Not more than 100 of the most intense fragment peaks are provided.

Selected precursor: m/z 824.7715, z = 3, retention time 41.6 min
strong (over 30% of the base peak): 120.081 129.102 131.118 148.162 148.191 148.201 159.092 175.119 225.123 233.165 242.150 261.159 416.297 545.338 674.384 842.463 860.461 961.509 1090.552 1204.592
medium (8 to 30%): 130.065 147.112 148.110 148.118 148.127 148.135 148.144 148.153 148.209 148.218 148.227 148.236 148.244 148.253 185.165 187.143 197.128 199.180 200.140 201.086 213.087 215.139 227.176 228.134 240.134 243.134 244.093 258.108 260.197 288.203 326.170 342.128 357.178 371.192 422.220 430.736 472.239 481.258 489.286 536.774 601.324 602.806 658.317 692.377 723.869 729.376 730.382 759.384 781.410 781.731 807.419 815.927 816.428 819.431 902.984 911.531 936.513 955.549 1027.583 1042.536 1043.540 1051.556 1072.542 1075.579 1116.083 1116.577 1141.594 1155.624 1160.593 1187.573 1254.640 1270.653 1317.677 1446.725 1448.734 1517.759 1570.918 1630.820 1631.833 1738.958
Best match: LQETEKIIAELNETWEEKLR, 99%
Mods: none; Molecular formula: C109H178N28O37; Theoretical neutral mass: 2471.2908 Da; Backbone bonds with an ion: 18 of 19; Protein: Kinesin-like protein KIF1C (KIF1C, O43896); Residues: 444-463; Taxon: Homo sapiens; Measured neutral mass: 2471.293 Da
Fragment matches: {"242.150": "b2", "961.509": "y7", "860.461": "y6", "674.384": "y5", "1204.592": "y9", "1090.552": "y8", "545.338": "y4", "175.119": "y1", "159.092": "imm(W)", "842.463": "b7", "225.123": "b2-NH3", "416.297": "y3", "228.134": "int LN", "1155.624": "b10", "1116.577": "y18++ M+1", "288.203": "y2", "244.093": "int NE", "955.549": "b8", "1317.677": "y10", "759.384": "y12++", "371.192": "b3", "430.736": "y6++", "1187.573": "y9-NH3", "215.139": "int EL-CO", "1517.759": "y12", "227.176": "int II", "1116.083": "y18++", "602.806": "y9++", "816.428": "y13++ M+1", "1446.725": "y11", "199.180": "int II-CO", "1051.556": "y17++", "536.774": "y8-H2O++", "723.869": "y11++", "243.134": "int EL", "936.513": "y15++", "481.258": "y7++", "472.239": "b4", "258.108": "int QE", "815.927": "y13++", "729.376": "b6", "1072.542": "y8-H2O", "201.086": "int AE", "357.178": "int ELN", "807.419": "y13-NH3++", "200.140": "y3-NH3++", "422.220": "y6-NH3++"}

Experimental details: Protein digestion was performed with trypsin. What were the spectra measured on? Orbitrap Fusion.